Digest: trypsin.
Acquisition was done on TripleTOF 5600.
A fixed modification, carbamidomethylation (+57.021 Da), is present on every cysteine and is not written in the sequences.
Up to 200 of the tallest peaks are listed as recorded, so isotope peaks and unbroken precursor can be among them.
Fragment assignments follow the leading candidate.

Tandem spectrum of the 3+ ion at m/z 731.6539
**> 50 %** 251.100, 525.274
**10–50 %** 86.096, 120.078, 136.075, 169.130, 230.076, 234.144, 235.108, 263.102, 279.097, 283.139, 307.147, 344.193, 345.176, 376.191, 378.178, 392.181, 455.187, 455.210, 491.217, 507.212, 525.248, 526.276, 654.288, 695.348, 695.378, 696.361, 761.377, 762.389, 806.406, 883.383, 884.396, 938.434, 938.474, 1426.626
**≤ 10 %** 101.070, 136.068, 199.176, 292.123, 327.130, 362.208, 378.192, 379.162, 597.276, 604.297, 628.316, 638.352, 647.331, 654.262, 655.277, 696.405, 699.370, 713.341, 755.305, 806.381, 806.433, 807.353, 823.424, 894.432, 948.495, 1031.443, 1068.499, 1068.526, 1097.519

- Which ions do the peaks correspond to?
  86.096 = Imm-L/I, 101.070 = Imm-Q, 136.075 = Imm-Y, 234.144 = y2, 235.108 = internal DF-CO, 251.100 = a2, 263.102 = internal DF, 279.097 = b2, 344.193 = y3-H2O, 345.176 = y3-NH3, 362.208 = y3, 376.191 = internal LDF, 379.162 = internal YQS, 392.181 = b3, 491.217 = internal DFLD, 507.212 = b4, 525.248 = y9-H2O^2, 525.274 = y4, 526.276 = y4 iso1, 638.352 = y5, 654.288 = b5, 695.378 = y6, 806.406 = y7-NH3, 823.424 = y7, 938.474 = y8, 1426.626 = y12

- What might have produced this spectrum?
  DYLDFLDDEEDQGIYQSK - confident, 99%